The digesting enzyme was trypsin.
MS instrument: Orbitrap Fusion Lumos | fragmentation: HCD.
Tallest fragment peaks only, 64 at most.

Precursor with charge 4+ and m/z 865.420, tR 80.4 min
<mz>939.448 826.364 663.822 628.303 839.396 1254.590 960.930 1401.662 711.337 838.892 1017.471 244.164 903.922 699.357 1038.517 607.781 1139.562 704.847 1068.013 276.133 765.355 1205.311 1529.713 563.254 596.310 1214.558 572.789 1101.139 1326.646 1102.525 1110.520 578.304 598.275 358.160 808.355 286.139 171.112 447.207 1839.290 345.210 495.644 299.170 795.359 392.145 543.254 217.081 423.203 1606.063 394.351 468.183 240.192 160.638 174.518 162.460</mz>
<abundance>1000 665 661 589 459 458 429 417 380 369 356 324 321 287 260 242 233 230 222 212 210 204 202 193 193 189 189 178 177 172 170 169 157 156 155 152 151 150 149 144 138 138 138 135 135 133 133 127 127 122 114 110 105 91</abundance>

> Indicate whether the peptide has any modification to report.
Nope.

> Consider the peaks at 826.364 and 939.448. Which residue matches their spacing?
A difference of 113.084 is observed; it matches leucine or isoleucine (L/I), residue mass 113.084.

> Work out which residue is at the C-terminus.
K, that is, lysine.

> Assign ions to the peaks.
171.112 -> b2+, 217.081 -> DT internal, 244.164 -> y2+, 276.133 -> FGA internal, 286.139 -> b3+, 299.170 -> QAV internal, 345.210 -> y3+, 358.160 -> LDE internal, 392.145 -> DEF internal, 423.203 -> FGAF internal, 578.304 -> y6-H2O+, 596.310 -> y6+, 628.303 -> b11++, 663.822 -> b12++, 704.847 -> b13-NH3++, 711.337 -> y7+, 765.355 -> y15++, 808.355 -> y8-H2O+, 826.364 -> y8+, 838.892 -> y16++, 839.396 -> y16++ isotope, 939.448 -> y9+, 960.930 -> y18++, 1017.471 -> y19++, 1038.517 -> y10+, 1102.525 -> y21++, 1110.520 -> b10-NH3+, 1139.562 -> y11+, 1254.590 -> y12+, 1326.646 -> b12+, 1401.662 -> y13+, 1529.713 -> y15+

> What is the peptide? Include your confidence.
IGDQTNTHFLQAVLDEFGAFDTVLDDGGHTPK
P(correct): 99%